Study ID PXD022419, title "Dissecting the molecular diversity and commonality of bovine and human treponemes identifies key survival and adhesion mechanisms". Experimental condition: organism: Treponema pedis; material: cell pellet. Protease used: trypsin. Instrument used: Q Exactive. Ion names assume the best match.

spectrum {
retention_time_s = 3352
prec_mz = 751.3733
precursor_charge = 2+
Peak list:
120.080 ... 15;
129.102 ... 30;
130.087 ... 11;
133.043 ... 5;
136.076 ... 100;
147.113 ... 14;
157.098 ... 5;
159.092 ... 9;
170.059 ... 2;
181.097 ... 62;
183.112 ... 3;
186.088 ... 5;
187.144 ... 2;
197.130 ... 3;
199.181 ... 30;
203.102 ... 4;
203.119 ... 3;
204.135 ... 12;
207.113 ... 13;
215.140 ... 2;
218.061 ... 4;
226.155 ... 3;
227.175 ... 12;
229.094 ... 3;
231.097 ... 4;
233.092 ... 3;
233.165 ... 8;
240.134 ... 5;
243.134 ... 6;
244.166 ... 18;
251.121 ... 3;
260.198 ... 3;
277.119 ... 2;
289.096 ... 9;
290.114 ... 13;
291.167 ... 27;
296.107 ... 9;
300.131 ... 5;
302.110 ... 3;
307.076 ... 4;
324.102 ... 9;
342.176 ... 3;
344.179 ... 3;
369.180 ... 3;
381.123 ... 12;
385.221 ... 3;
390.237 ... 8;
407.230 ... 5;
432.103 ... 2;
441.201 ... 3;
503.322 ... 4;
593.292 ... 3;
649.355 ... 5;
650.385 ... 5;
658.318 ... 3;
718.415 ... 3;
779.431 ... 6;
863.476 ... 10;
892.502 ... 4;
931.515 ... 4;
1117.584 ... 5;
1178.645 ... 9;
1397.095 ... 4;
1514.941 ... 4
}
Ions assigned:
147.113: y1
204.135: y2
291.167: y3
390.237: y4
503.322: y5
650.385: y6
779.431: y7
892.502: y8
1178.645: y12
324.102: b2
381.123: b3
129.102: y1-H2O
130.087: y1-NH3
296.107: a2
186.088: internal GAG
187.144: internal TI-CO
197.130: internal TI-H2O
215.140: internal TI
218.061: internal C[Carbamidomethyl]G
243.134: internal IE
277.119: internal EF
289.096: internal C[Carbamidomethyl]GA
344.179: internal TIE
120.080: imm. F
133.043: imm. C(cam)
136.076: imm. Y
Peptide matches:
* YC[Carbamidomethyl]GAGTIEFLVSGK (prob. 99%)
Formula: C67H104N16O21S
Theoretical neutral mass: 1500.7283 Da
Precursor error: +2.5 ppm
Matched intensity: 53%
Bonds covered: 10 of 13
Source protein: biotin carboxylase (accC, S5ZW04)
Location: 268-281